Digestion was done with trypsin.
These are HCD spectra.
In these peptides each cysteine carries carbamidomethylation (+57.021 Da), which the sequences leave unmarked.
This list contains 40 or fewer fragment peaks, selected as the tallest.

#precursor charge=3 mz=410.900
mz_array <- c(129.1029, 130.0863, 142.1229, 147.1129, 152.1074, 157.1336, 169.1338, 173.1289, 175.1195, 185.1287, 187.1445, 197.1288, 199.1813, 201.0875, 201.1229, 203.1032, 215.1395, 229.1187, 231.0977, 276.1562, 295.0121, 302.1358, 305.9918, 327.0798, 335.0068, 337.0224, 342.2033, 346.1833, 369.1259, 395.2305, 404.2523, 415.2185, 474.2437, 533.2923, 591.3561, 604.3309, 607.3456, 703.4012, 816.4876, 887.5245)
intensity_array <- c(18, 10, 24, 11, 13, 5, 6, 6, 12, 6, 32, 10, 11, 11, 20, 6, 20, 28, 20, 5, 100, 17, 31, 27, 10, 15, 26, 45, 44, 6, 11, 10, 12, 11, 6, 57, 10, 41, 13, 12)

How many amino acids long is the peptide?
It contains 11 residues.

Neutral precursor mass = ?
With 1.00728 as the proton mass, (m/z − 1.00728) × 3 = 1229.678 Da.

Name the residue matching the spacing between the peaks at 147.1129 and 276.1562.
Taking the difference yields 129.0433, in agreement with glutamate (E), residue mass 129.0426.

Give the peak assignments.
147.11 -> y1 +K | 276.16 -> y2 +E | 404.25 -> y3 +K | 533.29 -> y4 +E | 604.33 -> y5 +A | 703.40 -> y6 +V | 816.49 -> y7 +L | 887.52 -> y8 +A | 215.14 -> b2 +LT | 415.22 -> b4 +EA | 129.10 -> y1-H2O | 130.09 -> y1-NH3 | 197.13 -> b2-H2O | 187.14 -> a2 | 302.14 -> int. TEA

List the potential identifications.
- LTEALVAEKEK | good

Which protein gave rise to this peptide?
Cilia- and flagella- associated protein 210 (CFAP210, Q0VFZ6), residues 459 to 469.

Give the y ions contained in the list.
y1, y2, y3, y4, y5, y6, y7 and y8.